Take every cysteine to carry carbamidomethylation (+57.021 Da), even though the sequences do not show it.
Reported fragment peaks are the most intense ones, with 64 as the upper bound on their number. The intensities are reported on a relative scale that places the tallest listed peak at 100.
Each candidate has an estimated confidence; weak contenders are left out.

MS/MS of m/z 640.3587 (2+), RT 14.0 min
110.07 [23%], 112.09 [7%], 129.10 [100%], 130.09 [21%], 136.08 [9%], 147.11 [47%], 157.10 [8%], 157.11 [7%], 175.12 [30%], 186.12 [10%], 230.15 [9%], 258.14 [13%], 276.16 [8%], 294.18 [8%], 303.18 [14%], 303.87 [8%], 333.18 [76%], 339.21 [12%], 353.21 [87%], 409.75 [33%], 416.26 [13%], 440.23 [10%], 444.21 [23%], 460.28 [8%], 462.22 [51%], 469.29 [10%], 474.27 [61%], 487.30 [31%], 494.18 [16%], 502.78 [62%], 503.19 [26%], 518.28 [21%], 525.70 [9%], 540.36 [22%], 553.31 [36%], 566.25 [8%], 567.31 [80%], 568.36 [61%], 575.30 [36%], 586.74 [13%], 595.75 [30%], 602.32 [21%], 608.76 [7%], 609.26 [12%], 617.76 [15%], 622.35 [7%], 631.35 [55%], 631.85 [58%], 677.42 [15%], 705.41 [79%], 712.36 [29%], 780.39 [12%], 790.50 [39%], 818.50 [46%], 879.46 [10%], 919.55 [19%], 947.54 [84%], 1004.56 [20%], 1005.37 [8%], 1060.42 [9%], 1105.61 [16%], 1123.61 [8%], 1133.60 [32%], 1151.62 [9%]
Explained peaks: 147.11 = y1 +K; 276.16 = y2 +E; 333.18 = y3 +G; 462.22 = y4 +E; 575.30 = y5 +L; 712.36 = y6 +H; 1123.61 = y10; 469.29 = b4; 568.36 = b5 +V; 705.41 = b6 +H; 353.21 = b6 2+; 818.50 = b7 +L; 409.75 = b7 2+; 947.54 = b8 +E; 474.27 = b8 2+; 1004.56 = b9 +G; 502.78 = b9 2+; 1133.60 = b10 +E; 567.31 = b10 2+; 129.10 = y1-H2O; 130.09 = y1-NH3; 258.14 = y2-H2O; 444.21 = y4-H2O; 1105.61 = y10-H2O; 553.31 = y10-H2O 2+; 540.36 = a5; 677.42 = a6; 790.50 = a7; 919.55 = a8; 631.35 = p-H2O 2+; 631.85 = p-NH3 2+; 110.07 = immonium H; 112.09 = immonium R-NH3
Top candidate: RLQAVHLEGEK (confident)
PTMs: none | Chemical formula: C55H94N18O17 | Monoisotopic mass: 1278.7044 Da | Precursor mass error: -1.2 ppm | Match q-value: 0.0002 | Residues whose order the peaks leave open: L2-A4

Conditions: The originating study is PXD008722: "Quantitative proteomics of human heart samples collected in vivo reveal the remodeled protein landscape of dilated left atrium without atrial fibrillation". Sampled organism(s): Homo sapiens. Proteins were digested with trypsin. Precursors were fragmented using HCD; instrument: Q Exactive.